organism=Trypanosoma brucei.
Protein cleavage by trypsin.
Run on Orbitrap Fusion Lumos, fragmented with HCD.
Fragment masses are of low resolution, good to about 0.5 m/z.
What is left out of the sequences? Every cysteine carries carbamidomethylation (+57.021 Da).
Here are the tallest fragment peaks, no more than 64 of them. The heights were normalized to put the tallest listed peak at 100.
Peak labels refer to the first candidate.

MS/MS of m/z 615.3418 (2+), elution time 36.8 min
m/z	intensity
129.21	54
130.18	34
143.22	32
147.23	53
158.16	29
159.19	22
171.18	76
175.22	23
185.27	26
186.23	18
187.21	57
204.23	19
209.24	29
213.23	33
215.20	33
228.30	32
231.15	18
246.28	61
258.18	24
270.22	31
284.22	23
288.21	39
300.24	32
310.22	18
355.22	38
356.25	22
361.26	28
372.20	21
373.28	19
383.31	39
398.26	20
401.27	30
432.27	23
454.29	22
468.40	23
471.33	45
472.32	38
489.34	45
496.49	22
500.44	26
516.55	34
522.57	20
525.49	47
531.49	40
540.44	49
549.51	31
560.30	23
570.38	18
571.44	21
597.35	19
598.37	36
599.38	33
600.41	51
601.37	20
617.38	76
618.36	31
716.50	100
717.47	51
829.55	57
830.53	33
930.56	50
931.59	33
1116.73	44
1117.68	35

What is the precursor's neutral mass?
Taking the proton mass 1.00728 off the m/z and then multiplying by 2 gives 1228.669 Da.

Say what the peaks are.
y1-H2O = 129.21, a2 = 143.22, y1 = 147.23, b2 = 171.18, y2-H2O = 228.30, y2 = 246.28, b3 = 300.24, y3 = 361.26, b4-H2O = 383.31, b4 = 401.27, y4 = 489.34, y5 = 617.38, y5 isotope = 618.36, y6 = 716.50, y6 isotope = 717.47, y7 = 829.55, y7 isotope = 830.53, y8 = 930.56, y8 isotope = 931.59, y10 = 1116.73, y10 isotope = 1117.68

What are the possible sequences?
LGETLVQQDVK
Assignment confidence: 99%
Other candidates: -

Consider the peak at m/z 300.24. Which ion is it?
m/z 300.24 is b3: the first 3 residues (LGE), charge 1+.

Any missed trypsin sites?
It has none.

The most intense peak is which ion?
The peak at m/z 716.50 comes from y6, that is, the last 6 residues (VQQDVK), charge 1+.

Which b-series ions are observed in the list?
b2, b3 and b4.